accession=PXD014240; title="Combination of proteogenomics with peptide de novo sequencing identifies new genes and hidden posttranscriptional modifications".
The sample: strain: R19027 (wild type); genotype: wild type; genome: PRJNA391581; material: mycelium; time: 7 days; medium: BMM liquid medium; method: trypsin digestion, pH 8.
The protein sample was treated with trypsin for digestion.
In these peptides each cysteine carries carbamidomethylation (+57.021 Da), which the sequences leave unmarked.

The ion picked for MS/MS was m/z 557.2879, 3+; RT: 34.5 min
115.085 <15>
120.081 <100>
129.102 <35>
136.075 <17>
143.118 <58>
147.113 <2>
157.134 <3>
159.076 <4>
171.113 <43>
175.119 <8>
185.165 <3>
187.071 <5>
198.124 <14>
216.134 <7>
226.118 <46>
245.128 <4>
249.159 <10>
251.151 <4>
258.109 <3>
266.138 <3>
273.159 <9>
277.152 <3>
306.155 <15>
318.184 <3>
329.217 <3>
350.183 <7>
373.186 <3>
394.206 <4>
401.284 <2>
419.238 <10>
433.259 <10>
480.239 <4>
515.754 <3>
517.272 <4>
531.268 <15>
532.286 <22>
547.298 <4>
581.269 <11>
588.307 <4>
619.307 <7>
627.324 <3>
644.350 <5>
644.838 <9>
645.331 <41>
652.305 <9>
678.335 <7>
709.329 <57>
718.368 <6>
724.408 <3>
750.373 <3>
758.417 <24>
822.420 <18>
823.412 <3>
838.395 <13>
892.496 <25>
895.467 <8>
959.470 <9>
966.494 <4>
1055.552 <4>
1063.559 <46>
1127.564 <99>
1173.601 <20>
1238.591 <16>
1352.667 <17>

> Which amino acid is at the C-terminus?
Arginine [R].

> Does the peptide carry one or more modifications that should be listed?
Yes, the peptide has oxidation on M15.

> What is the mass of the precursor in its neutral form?
First m/z − 1.00728, then × 3: 1668.842 Da.

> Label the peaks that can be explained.
m/z 175.119: y1 +R
m/z 581.269: y5
m/z 652.305: y6 +A
m/z 709.329: y7 +G
m/z 822.420: y8 +L
m/z 959.470: y9 +H
m/z 480.239: y9^2
m/z 515.754: y10^2 +A
m/z 1127.564: y11 +P
m/z 1352.667: y13 +PQ
m/z 750.373: y14^2 +F
m/z 171.113: b2 +AV
m/z 318.184: b3 +F
m/z 517.272: y5-64
m/z 588.307: y6-64
m/z 645.331: y7-64
m/z 758.417: y8-64
m/z 895.467: y9-64
m/z 1063.559: y11-64
m/z 1238.591: y12-17
m/z 619.307: y12-18^2
m/z 143.118: a2
m/z 159.076: internal GT
m/z 198.124: internal PQ-28
m/z 226.118: internal PQ
m/z 245.128: internal FP
m/z 251.151: internal HL
m/z 306.155: internal PAH
m/z 373.186: internal FPQ
m/z 394.206: internal PQPA
m/z 419.238: internal PAHL
m/z 531.268: internal PQPAH
m/z 547.298: internal PAHLGA
m/z 644.350: internal PQPAHL
m/z 120.081: immonium F

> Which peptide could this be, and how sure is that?
1. AVFPQPAHLGAGTTM(ox)R | high

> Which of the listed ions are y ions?
y1, y5, y6, y7, y8, y9, y10, y11, y13 and y14.

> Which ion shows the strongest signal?
m/z 120.081 represents immonium F, namely the immonium ion of phenylalanine.

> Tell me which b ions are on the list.
b2 and b3.